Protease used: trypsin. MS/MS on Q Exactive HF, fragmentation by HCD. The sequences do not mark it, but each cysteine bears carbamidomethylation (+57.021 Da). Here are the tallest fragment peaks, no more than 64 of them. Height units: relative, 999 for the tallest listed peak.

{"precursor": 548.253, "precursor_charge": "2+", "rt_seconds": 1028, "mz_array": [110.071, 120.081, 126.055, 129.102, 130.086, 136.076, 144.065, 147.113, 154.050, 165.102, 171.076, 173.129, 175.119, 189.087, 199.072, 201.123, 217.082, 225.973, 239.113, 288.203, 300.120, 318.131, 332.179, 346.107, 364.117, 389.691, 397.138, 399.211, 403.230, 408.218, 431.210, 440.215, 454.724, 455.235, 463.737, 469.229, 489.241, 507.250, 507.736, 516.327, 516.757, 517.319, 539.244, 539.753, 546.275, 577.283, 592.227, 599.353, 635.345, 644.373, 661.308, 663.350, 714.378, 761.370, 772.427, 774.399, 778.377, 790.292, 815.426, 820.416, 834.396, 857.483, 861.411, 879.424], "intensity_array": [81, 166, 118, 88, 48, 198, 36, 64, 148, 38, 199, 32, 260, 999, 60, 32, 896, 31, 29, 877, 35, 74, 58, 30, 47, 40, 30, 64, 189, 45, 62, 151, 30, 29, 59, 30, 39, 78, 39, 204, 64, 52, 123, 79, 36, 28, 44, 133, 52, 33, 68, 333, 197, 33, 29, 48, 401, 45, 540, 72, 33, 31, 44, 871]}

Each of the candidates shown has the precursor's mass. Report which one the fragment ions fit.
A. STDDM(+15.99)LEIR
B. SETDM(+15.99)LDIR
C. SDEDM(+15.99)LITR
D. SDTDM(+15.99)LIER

Option B. The b and y ion matches total 3 for A, 11 for B, 1 for C and 1 for D.

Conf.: 99%
Ions assigned:
- y1, 175.119
- a2, 189.087
- b2-H2O, 199.072
- b2, 217.082
- y2, 288.203
- b3-H2O, 300.120
- b3, 318.131
- y5 2+, 332.179
- int. TDM(+15.99)-H2O, 346.107
- int. TDM(+15.99), 364.117
- y6 2+, 389.691
- y3, 403.230
- y7-CH4SO 2+, 408.218
- y7-H2O 2+, 431.210
- y7 2+, 440.215
- int. M(+15.99)LDI, 489.241
- p-H2O 2+, 539.244
- y5-CH4SO, 599.353
- y5, 663.350
- y6-CH4SO, 714.378
- y6, 778.377
- b7-H2O, 790.292
- y7-CH4SO, 815.426
- y7-H2O, 861.411
- y7, 879.424